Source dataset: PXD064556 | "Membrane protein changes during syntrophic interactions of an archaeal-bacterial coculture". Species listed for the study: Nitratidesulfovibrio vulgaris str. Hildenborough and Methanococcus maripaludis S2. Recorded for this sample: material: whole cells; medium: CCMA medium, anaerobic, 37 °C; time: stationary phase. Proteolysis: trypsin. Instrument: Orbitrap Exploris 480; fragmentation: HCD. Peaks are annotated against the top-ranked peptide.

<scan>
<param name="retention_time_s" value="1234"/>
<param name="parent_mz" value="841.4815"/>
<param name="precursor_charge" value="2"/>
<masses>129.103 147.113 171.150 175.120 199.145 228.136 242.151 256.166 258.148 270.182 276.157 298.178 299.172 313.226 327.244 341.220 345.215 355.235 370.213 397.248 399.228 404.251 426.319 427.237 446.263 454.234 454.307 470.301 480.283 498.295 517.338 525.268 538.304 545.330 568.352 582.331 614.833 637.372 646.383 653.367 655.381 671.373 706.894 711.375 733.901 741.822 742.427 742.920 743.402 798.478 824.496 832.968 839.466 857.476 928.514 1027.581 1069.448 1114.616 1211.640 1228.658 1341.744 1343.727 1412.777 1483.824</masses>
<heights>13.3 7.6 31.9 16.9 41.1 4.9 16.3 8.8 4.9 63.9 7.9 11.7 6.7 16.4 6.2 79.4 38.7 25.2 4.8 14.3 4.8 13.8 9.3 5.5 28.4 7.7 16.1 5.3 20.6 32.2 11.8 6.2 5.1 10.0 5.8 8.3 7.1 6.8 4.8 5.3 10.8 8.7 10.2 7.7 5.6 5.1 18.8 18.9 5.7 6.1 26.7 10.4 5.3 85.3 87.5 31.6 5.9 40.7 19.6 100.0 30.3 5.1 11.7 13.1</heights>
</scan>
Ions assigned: 147.113 (y1 +K); 276.157 (y2 +E); 404.251 (y3 +K); 517.338 (y4 +L); 646.383 (y5 +E); 857.476 (y7 +PN); 928.514 (y8 +A); 1027.581 (y9 +V); 1114.616 (y10 +S); 1228.658 (y11 +N); 614.833 (y11++); 1341.744 (y12 +I); 671.373 (y12++); 1412.777 (y13 +A); 706.894 (y13++); 1483.824 (y14 +A); 199.145 (b2 +VV); 270.182 (b3 +A); 341.220 (b4 +A); 454.307 (b5 +I); 568.352 (b6 +N); 655.381 (b7 +S); 129.103 (y1-H2O); 258.148 (y2-H2O); 743.402 (y6-NH3); 839.466 (y7-H2O); 1211.640 (y11-NH3); 733.901 (y14-NH3++); 637.372 (b7-H2O); 171.150 (a2); 313.226 (a4); 832.968 (precursor-NH3++); 228.136 (internal IN); 242.151 (internal VAA); 256.166 (internal AAI); 299.172 (internal AIN); 355.235 (internal VAAI); 370.213 (internal AAIN); 454.234 (internal PNEL); 582.331 (internal PNELK); 711.375 (internal PNELKE)
Best hit: VVAAINSVAPNELKEK
Conf.: firm, 99%
PTMs: none
Elemental formula: C74H128N20O24
Monoisotopic mass: 1680.9410 Da
Precursor error: +4.4 ppm
Explained intensity: 75%
Bonds covered: 13 of 15
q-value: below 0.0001
Protein match: Isoleucine--tRNA ligase (ileS, Q6LX78)
Species: Methanococcus maripaludis
Residues the ladder does not order: P10-N11